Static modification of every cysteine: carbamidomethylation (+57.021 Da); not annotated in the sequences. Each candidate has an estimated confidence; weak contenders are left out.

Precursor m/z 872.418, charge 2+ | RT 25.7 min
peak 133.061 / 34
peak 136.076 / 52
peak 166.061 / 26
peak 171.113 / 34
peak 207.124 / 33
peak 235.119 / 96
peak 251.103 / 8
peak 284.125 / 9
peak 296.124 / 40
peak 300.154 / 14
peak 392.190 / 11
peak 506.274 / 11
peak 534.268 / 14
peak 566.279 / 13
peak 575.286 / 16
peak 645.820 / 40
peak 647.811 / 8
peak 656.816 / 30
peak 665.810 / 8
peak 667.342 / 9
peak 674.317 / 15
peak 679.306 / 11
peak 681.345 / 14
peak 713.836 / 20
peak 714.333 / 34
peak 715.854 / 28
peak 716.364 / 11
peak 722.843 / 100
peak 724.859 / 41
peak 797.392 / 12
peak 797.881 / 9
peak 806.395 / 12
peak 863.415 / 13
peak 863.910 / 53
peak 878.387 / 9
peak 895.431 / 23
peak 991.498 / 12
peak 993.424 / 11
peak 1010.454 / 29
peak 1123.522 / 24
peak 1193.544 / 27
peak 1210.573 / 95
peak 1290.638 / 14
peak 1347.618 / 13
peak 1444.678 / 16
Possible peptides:
1. LGEPHSIDRLGDASYN (0.99)
Formula: C74H114N22O27
Bond coverage: 11 of 15
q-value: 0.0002
Source protein: Soluble lytic murein transglycosylase SdpA (sdpA, A0A0H3C7P1)
Residues: 570-585
Taxon: Caulobacter vibrioides
Observed mass: 1742.821 Da
Residues the ladder does not order: L1-G2, R9-D12
Explained peaks:
722.843	y13(2+)
235.119	int. PH
1210.573	y11
863.910	precursor-NH3(2+)
136.076	imm Y
724.859	b14(2+)
645.820	b12(2+)
296.124	y2
714.333	y13-NH3(2+)
171.113	b2
133.061	y1
207.124	int. PH-CO
1010.454	y9
715.854	b14-H2O(2+)
1193.544	y11-NH3
1123.522	y10
895.431	y8
713.836	y13-H2O(2+)
1444.678	y13
674.317	y12(2+)
534.268	b5
300.154	b3
1290.638	b12
681.345	b13(2+)
863.415	precursor-H2O(2+)
1347.618	y12
797.392	b15-H2O(2+)
806.395	b15(2+)
506.274	a5
993.424	y9-NH3
716.364	b7-H2O
797.881	b15-NH3(2+)
284.125	int. GEP
665.810	y12-NH3(2+)
251.103	int. SY

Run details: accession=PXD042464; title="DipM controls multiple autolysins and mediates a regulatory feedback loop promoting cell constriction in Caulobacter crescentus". The specimen is from Caulobacter vibrioides. Sample conditions: strain: NA1000 derivative; material: cells; extract: anti-FLAG co-immunoprecipitation after formaldehyde crosslinking. The proteins underwent trypsin digestion. Note that the data were acquired on Q Exactive Plus with HCD fragmentation.